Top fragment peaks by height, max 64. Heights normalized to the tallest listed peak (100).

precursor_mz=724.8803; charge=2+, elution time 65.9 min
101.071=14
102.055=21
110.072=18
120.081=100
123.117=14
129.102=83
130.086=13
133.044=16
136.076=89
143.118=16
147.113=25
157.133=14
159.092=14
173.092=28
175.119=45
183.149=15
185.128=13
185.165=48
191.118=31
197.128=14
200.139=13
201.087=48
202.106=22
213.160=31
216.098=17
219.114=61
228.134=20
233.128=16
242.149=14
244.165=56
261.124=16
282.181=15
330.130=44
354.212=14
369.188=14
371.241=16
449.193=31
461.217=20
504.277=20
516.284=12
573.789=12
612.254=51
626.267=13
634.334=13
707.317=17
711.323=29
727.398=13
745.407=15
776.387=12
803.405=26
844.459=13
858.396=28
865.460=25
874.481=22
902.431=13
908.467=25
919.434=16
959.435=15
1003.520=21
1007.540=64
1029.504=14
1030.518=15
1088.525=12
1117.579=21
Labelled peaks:
* 101.071 = immonium Q
* 102.055 = immonium E
* 120.081 = immonium F
* 129.102 = y1-H2O
* 130.086 = y1-NH3
* 147.113 = y1
* 191.118 = a2
* 219.114 = b2
* 244.165 = y2
* 354.212 = y3-H2O
* 874.481 = y7
* 1003.520 = y8
* 1117.579 = y9
Leading candidate: FALNEFNQIQPK - 99%
Modified residues: none; Chemical formula: C67H101N17O19; Calculated mass: 1447.7460 Da; Precursor mass error: +0.1 ppm; Bond coverage: 6 of 11; Organism: Ectocarpus siliculosus; Stretches of unproven order: F1-A2, F6-Q10

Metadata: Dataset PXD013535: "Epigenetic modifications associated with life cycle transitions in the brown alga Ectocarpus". Sample origin: Ectocarpus siliculosus. Conditions of this sample: strain: Ec32; material: histones from isolated nuclei; extract: acid-extracted histones, SDS-PAGE gel band, protease digest. Proteins were proteolysed with trypsin. Tandem mass spectra were obtained on Q Exactive HF-X by means of HCD fragmentation.